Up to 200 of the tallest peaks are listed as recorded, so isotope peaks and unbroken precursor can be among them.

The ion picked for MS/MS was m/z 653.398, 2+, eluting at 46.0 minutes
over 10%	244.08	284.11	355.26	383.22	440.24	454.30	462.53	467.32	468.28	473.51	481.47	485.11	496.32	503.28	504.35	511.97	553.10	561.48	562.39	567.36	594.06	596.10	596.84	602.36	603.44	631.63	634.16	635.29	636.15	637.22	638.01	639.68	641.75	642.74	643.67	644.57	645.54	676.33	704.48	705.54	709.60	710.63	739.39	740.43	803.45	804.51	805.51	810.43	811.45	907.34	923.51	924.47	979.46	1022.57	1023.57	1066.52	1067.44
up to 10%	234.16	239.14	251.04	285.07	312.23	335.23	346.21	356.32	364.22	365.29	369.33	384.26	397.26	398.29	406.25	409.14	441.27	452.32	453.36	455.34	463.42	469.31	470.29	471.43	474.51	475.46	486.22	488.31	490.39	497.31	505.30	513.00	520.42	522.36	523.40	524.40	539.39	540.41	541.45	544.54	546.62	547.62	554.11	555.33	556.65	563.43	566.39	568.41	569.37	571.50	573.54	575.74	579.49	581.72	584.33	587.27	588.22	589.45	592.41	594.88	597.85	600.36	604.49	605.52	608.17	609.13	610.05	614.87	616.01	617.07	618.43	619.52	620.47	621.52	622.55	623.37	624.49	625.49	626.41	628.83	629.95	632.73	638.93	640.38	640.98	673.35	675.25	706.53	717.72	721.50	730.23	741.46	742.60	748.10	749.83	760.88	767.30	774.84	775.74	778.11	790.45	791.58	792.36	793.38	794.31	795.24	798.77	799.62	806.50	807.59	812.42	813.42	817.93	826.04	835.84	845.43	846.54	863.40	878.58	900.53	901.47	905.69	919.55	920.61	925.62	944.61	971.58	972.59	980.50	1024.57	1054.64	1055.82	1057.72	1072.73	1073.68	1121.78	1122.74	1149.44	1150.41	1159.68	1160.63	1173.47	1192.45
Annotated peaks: 234.16 y2 | 284.11 b3 | 335.23 y3 | 355.26 a4 | 365.29 b4-H2O | 383.22 b4 | 384.26 b4 isotope | 406.25 y4 | 468.28 a5 | 496.32 b5 | 497.31 b5 isotope | 503.28 y5 | 504.35 y5 isotope | 511.97 y10++ | 539.39 a6 | 561.48 y11++ | 567.36 b6 | 568.41 b6 isotope | 584.33 y6-H2O | 602.36 y6 | 644.57 parent-H2O++ | 704.48 b7 | 705.54 b7 isotope | 739.39 y7 | 740.43 y7 isotope | 803.45 b8 | 804.51 b8 isotope | 810.43 y8 | 811.45 y8 isotope | 900.53 b9 | 923.51 y9 | 924.47 y9 isotope | 971.58 b10 | 972.59 b10 isotope | 1022.57 y10 | 1023.57 y10 isotope | 1054.64 b11-H2O | 1055.82 b11-H2O isotope | 1072.73 b11 | 1073.68 b11 isotope | 1121.78 y11 | 1122.74 y11 isotope | 1159.68 b12 | 1160.63 b12 isotope
Interpretation: AIVVLAHVPATSK - 99%
Modifications: none; Chemical formula: C60H104N16O16; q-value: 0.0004; Neutral mass: 1304.781 Da

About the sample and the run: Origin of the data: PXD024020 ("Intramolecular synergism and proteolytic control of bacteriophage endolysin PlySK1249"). The study's record names Streptococcus agalactiae FSL S3-026 and Streptococcus dysgalactiae subsp. equisimilis SK1249. Proteins were cut into peptides with trypsin. Fragment masses are of low resolution, good to about 0.5 m/z.